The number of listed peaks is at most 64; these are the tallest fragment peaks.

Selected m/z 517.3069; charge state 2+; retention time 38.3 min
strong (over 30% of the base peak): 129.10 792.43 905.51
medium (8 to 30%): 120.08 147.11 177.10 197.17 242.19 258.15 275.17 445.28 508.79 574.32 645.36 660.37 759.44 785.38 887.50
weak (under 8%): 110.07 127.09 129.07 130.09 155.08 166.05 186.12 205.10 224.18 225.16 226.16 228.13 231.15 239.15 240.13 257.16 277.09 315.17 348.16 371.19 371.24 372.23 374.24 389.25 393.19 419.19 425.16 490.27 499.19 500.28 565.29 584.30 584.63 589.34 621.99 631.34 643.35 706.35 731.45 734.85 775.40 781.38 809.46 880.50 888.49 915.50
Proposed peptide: KLFAEAVQK, probability 0.99
Elemental formula: C48H80N12O13
Theoretical neutral mass: 1032.5968 Da
Error: +2.4 ppm
Intensity explained: 77%
Organism: Homo sapiens
Precursor neutral mass: 1032.599 Da
Assignments: 120.08 (Imm-F) | 129.10 (y1-H2O) | 130.09 (y1-NH3) | 147.11 (y1) | 224.18 (b2-H2O) | 225.16 (b2-NH3) | 228.13 (int. VQ) | 242.19 (b2) | 257.16 (y2-H2O) | 258.15 (y2-NH3) | 275.17 (y2) | 348.16 (int. FAE) | 371.19 (int. AEAV) | 371.24 (b3-H2O) | 372.23 (b3-NH3) | 374.24 (y3) | 389.25 (b3) | 419.19 (int. FAEA) | 445.28 (y4) | 508.79 (prec-NH3++) | 574.32 (y5) | 589.34 (b5) | 643.35 (b6-NH3) | 645.36 (y6) | 660.37 (b6) | 731.45 (a7) | 759.44 (b7) | 775.40 (y7-NH3) | 792.43 (y7) | 887.50 (b8) | 905.51 (y8)

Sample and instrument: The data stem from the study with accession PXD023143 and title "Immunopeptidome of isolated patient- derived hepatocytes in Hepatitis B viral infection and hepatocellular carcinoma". Sample from Homo sapiens. Conditions of this sample: extract: HLA-I bound peptides (immunoprecipitation). Peptides analyzed as is, no protease digest. Spectra were acquired by HCD fragmentation; the instrument was Orbitrap Fusion Lumos.